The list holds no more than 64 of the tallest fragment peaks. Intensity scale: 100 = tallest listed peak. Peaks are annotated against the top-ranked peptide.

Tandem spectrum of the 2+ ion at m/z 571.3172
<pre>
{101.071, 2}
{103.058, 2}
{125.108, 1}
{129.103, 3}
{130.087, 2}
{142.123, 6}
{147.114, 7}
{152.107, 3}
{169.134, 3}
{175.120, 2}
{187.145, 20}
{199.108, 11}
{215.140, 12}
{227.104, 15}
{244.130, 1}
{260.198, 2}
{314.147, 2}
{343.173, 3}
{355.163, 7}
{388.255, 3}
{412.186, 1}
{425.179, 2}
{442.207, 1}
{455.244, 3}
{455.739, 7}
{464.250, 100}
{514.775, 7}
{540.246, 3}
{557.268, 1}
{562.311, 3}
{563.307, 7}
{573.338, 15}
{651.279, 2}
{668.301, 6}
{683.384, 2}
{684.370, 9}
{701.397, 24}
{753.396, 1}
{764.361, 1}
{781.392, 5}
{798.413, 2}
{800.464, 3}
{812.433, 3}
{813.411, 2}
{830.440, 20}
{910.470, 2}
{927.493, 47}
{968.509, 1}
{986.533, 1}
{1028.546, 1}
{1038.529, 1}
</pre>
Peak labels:
mz,ion
147.114,y1
260.198,y2
388.255,y3
573.338,y5
701.397,y6
830.440,y7
927.493,y8
464.250,y8(2+)
1028.546,y9
514.775,y9(2+)
215.140,b2
129.103,y1-H2O
130.087,y1-NH3
684.370,y6-NH3
812.433,y7-H2O
813.411,y7-NH3
910.470,y8-NH3
455.244,y8-H2O(2+)
455.739,y8-NH3(2+)
187.145,a2
562.311,precursor-H2O(2+)
199.108,int TP
227.104,int PE
314.147,int QGQ
355.163,int PEQ
412.186,int PEQG
442.207,int QGQQ
540.246,int PEQGQ
668.301,int PEQGQQ
101.071,immonium Q
Likeliest peptide: LTPEQGQQIK, probability 99%
Theoretical neutral mass: 1140.6139 Da | Mass error: +5.2 ppm | Matched intensity: 87% | Cleavages seen: 8 of 9 | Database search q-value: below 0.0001 | Protein match: DUF2680 domain-containing protein (SAMN02745219_00700, A0A1M6CJ99) | Protein positions: 62-71 | Neutral mass: 1140.620 Da | Order not shown by the fragments: G6-Q7

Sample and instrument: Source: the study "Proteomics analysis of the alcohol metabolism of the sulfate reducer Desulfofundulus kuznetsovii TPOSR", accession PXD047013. Source organism: Desulfofundulus sp. TPOSR. The sample: strain: TPOSR (DSM 110707); genome: GCF_011393055.1; material: cells; treatment: lactate (20 mM) as electron donor; time: mid-exponential phase. For digestion, trypsin was used. Run on Orbitrap Exploris 480, fragmented with HCD.